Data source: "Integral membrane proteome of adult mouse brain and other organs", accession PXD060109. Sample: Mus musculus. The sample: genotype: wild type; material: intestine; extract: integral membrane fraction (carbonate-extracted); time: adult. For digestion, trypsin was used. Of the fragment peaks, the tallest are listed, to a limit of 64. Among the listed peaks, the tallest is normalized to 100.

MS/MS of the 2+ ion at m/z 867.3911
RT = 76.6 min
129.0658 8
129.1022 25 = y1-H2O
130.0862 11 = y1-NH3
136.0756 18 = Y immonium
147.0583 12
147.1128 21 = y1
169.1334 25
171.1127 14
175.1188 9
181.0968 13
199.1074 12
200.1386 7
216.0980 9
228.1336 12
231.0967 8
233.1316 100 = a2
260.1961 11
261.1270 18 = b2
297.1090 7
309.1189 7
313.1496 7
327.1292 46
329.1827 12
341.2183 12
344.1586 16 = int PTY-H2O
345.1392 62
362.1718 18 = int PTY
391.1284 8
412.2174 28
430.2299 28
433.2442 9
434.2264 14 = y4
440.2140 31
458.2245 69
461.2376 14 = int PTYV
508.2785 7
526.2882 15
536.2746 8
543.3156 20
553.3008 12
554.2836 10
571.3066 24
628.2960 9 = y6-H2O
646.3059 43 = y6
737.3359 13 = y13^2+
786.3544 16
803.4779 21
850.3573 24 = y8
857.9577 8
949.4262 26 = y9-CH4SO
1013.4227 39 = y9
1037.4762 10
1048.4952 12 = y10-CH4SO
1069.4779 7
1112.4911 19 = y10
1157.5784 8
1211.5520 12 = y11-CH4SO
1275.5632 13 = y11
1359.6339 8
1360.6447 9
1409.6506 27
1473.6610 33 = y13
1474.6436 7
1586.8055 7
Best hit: M[Oxidation]LPTYVYGM[Oxidation]PDGTEK (prob. 0.99)
Chemical formula: C76H116N16O26S2 | Mass error: -0.7 ppm | Explained intensity: 42% | Protein match: Hexokinase HKDC1 (Hkdc1, Q91W97) | Position in protein: 511-525 | Residues the ladder does not order: M1-L2, P3-T4, G8-M9, P10-D11, G12-E14